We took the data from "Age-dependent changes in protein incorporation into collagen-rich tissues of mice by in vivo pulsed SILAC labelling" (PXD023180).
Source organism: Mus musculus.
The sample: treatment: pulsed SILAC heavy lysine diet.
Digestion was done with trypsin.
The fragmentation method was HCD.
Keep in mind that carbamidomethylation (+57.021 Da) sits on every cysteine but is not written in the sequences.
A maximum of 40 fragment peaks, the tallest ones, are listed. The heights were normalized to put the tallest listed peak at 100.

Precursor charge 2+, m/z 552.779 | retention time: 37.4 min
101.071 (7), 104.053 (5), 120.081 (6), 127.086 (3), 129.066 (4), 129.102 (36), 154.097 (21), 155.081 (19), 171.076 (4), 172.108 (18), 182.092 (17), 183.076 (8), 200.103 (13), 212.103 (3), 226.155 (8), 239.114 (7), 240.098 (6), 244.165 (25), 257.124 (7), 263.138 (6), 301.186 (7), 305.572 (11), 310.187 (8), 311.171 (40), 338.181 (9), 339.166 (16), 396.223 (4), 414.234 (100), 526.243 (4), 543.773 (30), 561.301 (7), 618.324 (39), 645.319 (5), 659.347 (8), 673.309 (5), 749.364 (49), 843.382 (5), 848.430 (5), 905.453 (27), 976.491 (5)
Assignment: QAGVMGFP(+15.99)GPK
Probability: 99%
Alternative assignments: none in contention
Modified residues: oxidation on P8
Formula: C49H77N13O14S
Share of listed intensity explained: 83%
Bonds covered: 9 of 10
Source protein: Collagen alpha-1(I) chain (Col1a1, P11087)
Neutral mass: 1103.543 Da
Specificity: one end was not made by the enzyme
Order not fixed by the main ion series: P10-K11
Assigned peaks:
- 101.071: a1
- 104.053: immonium M
- 120.081: immonium F
- 127.086: internal GP-28
- 129.066: internal AG
- 129.102: y1-18
- 155.081: internal GP
- 171.076: internal P(+15.99)G
- 172.108: a2
- 182.092: b2-18
- 183.076: b2-17
- 200.103: b2
- 226.155: y2-18
- 239.114: b3-18
- 240.098: b3-17
- 244.165: y2
- 257.124: b3
- 301.186: y3
- 338.181: b4-18
- 339.166: b4-17
- 396.223: y4-18
- 414.234: y4
- 526.243: b6-18
- 543.773: precursor-18^2
- 561.301: y5
- 618.324: y6
- 673.309: b7-18
- 749.364: y7
- 843.382: b9-18
- 848.430: y8
- 905.453: y9
- 976.491: y10